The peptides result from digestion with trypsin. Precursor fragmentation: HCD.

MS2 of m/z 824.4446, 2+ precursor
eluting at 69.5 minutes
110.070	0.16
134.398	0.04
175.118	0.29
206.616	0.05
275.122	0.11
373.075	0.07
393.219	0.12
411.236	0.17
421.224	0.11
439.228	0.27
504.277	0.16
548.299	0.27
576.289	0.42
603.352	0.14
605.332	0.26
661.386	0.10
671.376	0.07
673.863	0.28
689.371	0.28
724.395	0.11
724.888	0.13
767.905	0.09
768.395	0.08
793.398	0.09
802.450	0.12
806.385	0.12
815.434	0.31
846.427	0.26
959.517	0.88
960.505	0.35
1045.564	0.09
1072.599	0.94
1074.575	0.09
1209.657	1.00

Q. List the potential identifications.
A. {"LSTHHILNEVTIDR": "near certain"}

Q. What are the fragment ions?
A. 1209.66: y(10) | 1072.60: y(9) | 959.52: y(8) | 576.29: b(5) | 815.43: p-H2O^2 | 175.12: y(1) | 689.37: b(6) | 673.86: y(11)^2 | 439.23: b(4) | 846.43: y(7) | 605.33: y(10)^2 | 411.24: a(4) | 110.07: imm H | 504.28: y(4) | 603.35: y(5) | 802.45: b(7) | 275.12: int HH | 421.22: b(4)-H2O | 724.40: y(12)^2 | 767.91: y(13)^2

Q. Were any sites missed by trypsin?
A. It has none.

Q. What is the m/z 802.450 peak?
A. The ion at m/z 802.450 is b(7), corresponding to the first 7 residues (LSTHHIL), charge 1+.

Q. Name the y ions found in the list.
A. y1, y4, y5, y7, y8, y9, y10, y11, y12 and y13.